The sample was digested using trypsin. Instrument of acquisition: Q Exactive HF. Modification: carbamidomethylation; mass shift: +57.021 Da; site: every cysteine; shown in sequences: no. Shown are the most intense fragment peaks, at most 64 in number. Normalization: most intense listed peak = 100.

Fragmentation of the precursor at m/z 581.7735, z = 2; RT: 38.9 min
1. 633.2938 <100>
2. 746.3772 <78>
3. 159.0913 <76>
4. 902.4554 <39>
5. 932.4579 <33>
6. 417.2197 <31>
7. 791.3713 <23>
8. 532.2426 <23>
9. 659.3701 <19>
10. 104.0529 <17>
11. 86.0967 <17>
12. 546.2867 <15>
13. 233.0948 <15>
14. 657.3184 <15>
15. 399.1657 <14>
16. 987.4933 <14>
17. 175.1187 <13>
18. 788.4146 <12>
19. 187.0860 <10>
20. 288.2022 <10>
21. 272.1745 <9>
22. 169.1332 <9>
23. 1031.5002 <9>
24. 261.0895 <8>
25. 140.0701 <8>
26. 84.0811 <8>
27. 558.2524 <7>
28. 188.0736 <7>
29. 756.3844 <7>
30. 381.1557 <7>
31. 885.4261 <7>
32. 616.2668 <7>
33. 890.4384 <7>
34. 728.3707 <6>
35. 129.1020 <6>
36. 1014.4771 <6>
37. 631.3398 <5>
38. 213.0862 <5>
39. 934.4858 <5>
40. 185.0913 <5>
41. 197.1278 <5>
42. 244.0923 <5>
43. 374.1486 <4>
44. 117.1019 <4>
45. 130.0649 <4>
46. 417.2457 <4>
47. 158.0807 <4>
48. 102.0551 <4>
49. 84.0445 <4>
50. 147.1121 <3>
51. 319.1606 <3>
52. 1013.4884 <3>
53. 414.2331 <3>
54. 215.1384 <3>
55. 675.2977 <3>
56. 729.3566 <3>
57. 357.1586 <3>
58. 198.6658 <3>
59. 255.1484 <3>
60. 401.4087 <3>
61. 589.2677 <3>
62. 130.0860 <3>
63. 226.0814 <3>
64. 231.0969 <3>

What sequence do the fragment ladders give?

The precursor is at m/z 581.7735, its charge is 2+, and its neutral mass is 1161.532 Da.

y series read C-terminus first; origin at water plus a proton (19.018):
y1 175.1187: +156.1009 = R
y2 288.2022: +113.0835 = L/I
y3 417.2457: +129.0435 = E
y4 546.2867: +129.0410 = E
y5 659.3701: +113.0834 = L/I
y6 788.4146: +129.0445 = E
y7 902.4554: +114.0408 = N
y8 1031.5002: +129.0448 = E
End of the y ladder to MH+: 131.04 = M

The matching sequence is MENEIEEIR, which has a calculated mass of 1161.534 Da. The steps do not tell L from I, so the letters chosen there are not shown by the ladders.

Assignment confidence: 0.99
What each peak is:
imm(E-H2O): 84.04
imm(L/I): 86.10
imm(E): 102.06
imm(M): 104.05
y1: 175.12
a2: 233.09
b2: 261.09
y2: 288.20
y3: 417.25
y4: 546.29
y5: 659.37
y6: 788.41
y7-NH3: 885.43
y7: 902.46
y8-H2O: 1013.49
y8-NH3: 1014.48
y8: 1031.50
Looks chimeric with: NEKGEVVPVCVNVGDK/3 at m/z 581.63, with y1 147.11, b2 244.09, y3 319.16, b5 558.25, y6 631.34, b6 657.32, b7 756.38, y7 791.37, y8 890.44, y9 987.49